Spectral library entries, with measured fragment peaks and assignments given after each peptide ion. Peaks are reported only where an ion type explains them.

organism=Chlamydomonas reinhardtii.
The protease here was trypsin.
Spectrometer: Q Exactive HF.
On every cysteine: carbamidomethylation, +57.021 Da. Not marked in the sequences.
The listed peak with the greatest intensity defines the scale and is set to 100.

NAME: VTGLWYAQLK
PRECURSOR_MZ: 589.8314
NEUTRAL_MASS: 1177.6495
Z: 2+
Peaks
peak(147.112, 1) = y1
peak(159.091, 7) = immonium W
peak(173.128, 11) = a2
peak(183.113, 4) = b2-H2O
peak(201.123, 7) = b2
peak(240.134, 16) = b3-H2O
peak(258.143, 4) = b3
peak(260.196, 4) = y2
peak(272.161, 2) = internal TGL
peak(300.170, 2) = internal LW
peak(313.187, 2) = internal AQL
peak(322.155, 4) = internal WY-CO
peak(343.233, 6) = a4
peak(350.150, 5) = internal WY
peak(357.191, 7) = internal GLW
peak(363.165, 11) = internal YAQ
peak(371.228, 10) = b4
peak(388.254, 8) = y3
peak(421.187, 4) = internal WYA
peak(459.293, 33) = y4
peak(476.250, 4) = internal YAQL
peak(520.252, 4) = internal GLWY
peak(549.245, 6) = internal WYAQ
peak(622.354, 64) = y5
peak(791.406, 5) = b7
peak(808.431, 100) = y6
peak(921.516, 8) = y7
peak(978.537, 88) = y8
peak(1079.585, 44) = y9
Confidence: 0.99

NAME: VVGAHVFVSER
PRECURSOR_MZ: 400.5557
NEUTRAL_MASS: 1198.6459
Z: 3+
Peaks
peak(110.072, 6) = immonium H
peak(120.081, 2) = immonium F
peak(171.149, 7) = a2
peak(175.119, 9) = y1
peak(209.103, 1) = internal AH
peak(209.140, 3) = internal HV-CO
peak(237.135, 5) = internal HV
peak(266.125, 12) = internal GAH
peak(365.194, 7) = internal VGAH
peak(374.166, 4) = y3-NH3
peak(391.193, 5) = y3
peak(433.248, 2) = internal VFVS
peak(464.265, 4) = b5
peak(490.260, 12) = y4
peak(550.792, 3) = y10++
peak(620.302, 4) = y5-NH3
peak(637.330, 100) = y5
peak(736.399, 100) = y6
peak(873.456, 12) = y7
peak(1001.521, 10) = y9
Confidence: 0.99